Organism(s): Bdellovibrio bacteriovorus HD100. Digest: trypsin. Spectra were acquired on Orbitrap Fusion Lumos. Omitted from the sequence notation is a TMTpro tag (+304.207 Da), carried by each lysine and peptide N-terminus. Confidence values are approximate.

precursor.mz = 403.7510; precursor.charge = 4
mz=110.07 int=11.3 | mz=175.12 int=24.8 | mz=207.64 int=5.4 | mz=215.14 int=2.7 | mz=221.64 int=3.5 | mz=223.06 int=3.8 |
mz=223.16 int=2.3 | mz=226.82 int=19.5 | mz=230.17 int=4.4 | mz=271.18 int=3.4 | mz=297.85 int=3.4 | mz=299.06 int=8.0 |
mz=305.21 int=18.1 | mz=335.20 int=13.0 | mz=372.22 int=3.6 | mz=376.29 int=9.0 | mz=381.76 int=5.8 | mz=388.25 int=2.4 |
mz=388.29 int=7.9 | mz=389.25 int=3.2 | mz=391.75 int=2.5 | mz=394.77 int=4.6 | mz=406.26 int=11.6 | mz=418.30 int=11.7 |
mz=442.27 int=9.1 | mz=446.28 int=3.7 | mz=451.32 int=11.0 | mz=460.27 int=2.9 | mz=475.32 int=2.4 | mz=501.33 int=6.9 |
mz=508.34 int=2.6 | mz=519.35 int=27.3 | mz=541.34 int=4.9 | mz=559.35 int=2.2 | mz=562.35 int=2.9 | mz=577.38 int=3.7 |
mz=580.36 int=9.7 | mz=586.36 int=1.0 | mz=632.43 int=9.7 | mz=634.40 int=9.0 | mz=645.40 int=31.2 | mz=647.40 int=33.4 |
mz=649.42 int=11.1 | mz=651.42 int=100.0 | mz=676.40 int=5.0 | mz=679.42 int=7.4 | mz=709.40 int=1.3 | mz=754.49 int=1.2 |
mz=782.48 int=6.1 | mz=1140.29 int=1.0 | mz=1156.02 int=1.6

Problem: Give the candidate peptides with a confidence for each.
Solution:
1) HVQLHIEK: 0.99

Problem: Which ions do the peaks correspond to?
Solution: y1 at 451.32, y2 at 580.36, b1 at 442.27, b1 2+ at 221.64, b2 at 541.34, b2 2+ at 271.18, b3 2+ at 335.20, b4 at 782.48, b4 2+ at 391.75, b5 2+ at 460.27, y2-H2O at 562.35, a4 at 754.49, imm(H) at 110.07, intact tag at 305.21

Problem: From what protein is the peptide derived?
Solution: Esterase/lipase/thioesterase family protein (Bd1121, Q6MNV9), residues 281 to 288.

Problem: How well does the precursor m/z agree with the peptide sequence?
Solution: The calculated m/z is 403.7511, so the error is -0.3 ppm.

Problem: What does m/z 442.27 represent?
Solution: For m/z 442.27, the assignment is b1: the first residue (H), charge 1+.